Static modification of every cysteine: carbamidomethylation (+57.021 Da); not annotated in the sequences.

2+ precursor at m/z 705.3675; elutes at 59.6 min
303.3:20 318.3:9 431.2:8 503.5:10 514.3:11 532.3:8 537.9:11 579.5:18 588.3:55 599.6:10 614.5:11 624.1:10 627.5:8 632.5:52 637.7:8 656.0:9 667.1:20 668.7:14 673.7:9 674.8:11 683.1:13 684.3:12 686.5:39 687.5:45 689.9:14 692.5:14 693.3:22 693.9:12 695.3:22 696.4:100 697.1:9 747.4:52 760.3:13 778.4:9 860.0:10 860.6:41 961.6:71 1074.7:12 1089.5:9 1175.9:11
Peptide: YATLTIDEAEKR
Est. probability: 99%
Calculated mass: 1408.7198 Da
Cleavages seen: 9 of 11
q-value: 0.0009
Order not fixed by the main ion series: A9-E10, K11-R12
Fragment annotation:
m/z 303.3: y(2)
m/z 318.3: b(3)-H2O
m/z 431.2: b(4)-H2O or y(7) 2+
m/z 503.5: y(4)
m/z 532.3: b(5)-H2O
m/z 537.9: y(9) 2+
m/z 579.5: y(10)-H2O 2+
m/z 588.3: y(10) 2+
m/z 614.5: y(5)-H2O
m/z 624.1: y(11) 2+
m/z 632.5: y(5)
m/z 696.4: precursor-H2O 2+
m/z 747.4: y(6)
m/z 860.6: y(7)
m/z 961.6: y(8)
m/z 1074.7: y(9)
m/z 1175.9: y(10)

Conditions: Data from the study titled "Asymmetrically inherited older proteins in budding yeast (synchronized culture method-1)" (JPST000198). Derived from Saccharomyces cerevisiae. Recorded for this sample: material: mother cells; treatment: alpha-factor synchronization; time: one cell cycle after G1 release; fraction: fraction 5. Proteolysis was carried out with trypsin. The experiment used LTQ Orbitrap as its mass spectrometer. Fragment masses are of low resolution, good to about 0.5 m/z.